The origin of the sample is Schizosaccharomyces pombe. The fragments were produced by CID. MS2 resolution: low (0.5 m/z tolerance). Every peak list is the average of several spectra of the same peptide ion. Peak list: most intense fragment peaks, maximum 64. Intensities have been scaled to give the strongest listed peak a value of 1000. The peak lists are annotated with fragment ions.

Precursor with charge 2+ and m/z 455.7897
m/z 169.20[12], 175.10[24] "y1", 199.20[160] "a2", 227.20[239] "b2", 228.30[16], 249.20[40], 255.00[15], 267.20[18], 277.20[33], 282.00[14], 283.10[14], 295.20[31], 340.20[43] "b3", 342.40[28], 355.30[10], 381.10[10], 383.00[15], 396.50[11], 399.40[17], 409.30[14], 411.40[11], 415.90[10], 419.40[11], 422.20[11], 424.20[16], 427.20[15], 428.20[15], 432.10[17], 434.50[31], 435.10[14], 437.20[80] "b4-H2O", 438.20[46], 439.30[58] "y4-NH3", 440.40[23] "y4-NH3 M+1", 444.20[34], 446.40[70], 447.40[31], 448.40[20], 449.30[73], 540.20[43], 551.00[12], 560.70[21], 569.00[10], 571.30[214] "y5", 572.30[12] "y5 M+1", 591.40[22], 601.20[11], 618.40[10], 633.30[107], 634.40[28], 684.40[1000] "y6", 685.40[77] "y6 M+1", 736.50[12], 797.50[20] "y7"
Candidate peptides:
- LLLDPALR (98%)
Modifications: none
Organism: Schizosaccharomyces pombe
Order not shown by the fragments: D4-L7